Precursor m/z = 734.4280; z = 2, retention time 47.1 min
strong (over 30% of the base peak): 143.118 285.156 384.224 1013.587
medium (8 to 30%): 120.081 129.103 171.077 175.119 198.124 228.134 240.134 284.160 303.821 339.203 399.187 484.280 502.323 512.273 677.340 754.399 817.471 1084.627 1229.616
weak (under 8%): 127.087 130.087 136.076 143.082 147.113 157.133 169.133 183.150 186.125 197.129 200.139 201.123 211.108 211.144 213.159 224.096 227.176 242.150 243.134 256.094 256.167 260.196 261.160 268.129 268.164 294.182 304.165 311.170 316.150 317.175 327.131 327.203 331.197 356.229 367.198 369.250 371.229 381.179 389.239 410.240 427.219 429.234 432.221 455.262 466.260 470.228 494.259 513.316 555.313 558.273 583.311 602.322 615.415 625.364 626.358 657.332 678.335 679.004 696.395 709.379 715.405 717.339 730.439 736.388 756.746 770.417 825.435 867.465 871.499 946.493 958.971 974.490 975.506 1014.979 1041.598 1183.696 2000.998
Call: [+57.0215]-LNVAPVSDIIEIK 65%
Precursor neutral mass: 1466.841 Da
Assigned peaks: 147.113 = y1, 260.196 = y2, 389.239 = y3, 502.323 = y4, 615.415 = y5, 730.439 = y6, 817.471 = y7, 1013.587 = y9, 1084.627 = y10, 1183.696 = y11, 285.156 = b2, 384.224 = b3, 455.262 = b4, 129.103 = y1-H2O, 130.087 = y1-NH3, 371.229 = y3-H2O, 268.129 = b2-NH3, 367.198 = b3-NH3, 143.118 = a1, 356.229 = a3, 169.133 = int PV-CO, 197.129 = int PV, 227.176 = int II, 243.134 = int IE, 268.164 = int VAP, 284.160 = int PVS, 316.150 = int SDI, 399.187 = int PVSD, 429.234 = int SDII, 512.273 = int PVSDI

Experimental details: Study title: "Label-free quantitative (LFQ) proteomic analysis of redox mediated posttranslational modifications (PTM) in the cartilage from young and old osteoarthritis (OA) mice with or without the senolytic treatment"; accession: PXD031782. The sample was obtained from Mus musculus. Sample details: strain: C57BL/6; material: knee joint cartilage; health: osteoarthritis (anterior cruciate ligament transection). The digesting enzyme was trypsin. Source instrument: Q Exactive HF.